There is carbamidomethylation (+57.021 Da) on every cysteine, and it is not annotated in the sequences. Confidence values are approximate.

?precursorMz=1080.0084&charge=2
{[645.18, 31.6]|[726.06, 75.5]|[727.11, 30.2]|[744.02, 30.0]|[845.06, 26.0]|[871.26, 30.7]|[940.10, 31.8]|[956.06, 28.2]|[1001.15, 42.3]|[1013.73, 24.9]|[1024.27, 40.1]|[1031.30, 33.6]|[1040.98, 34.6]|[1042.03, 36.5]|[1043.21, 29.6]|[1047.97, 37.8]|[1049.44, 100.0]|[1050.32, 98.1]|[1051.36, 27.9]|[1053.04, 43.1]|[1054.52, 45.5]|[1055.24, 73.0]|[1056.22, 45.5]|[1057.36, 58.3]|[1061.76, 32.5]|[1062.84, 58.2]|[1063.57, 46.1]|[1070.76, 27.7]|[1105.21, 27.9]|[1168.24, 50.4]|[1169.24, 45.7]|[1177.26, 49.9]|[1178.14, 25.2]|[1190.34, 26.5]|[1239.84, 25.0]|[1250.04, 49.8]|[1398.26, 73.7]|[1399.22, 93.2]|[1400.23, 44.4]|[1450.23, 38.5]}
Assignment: QAFDEAVTELDTLGEETYK [probable]
PTMs: none
Molecular formula: C94H143N21O37
Calculated mass: 2157.9954 Da
Error: +3.2 ppm
Cleavages seen: 5 of 18
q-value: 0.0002
Observed mass: 2158.002 Da
Order not fixed by the main ion series: Q1-V7, T8-E9, T12-L13, G14-K19
Ions assigned: 726.06 [y6], 727.11 [y6 13C], 744.02 [b7-NH3], 845.06 [b8-NH3], 940.10 [y8], 1055.24 [y9], 1056.22 [y9 13C], 1070.76 [precursor-H2O 2+], 1168.24 [y10], 1169.24 [y10 13C], 1398.26 [y12]

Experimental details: Untargeted LC-MS runs of samples labelled Opuntia (prickly pear cactus), in two groups coded E and EndoR that were acquired on different occasions. The protease used was trypsin. Fragmentation by CID. MS2 resolution: low (0.5 m/z tolerance).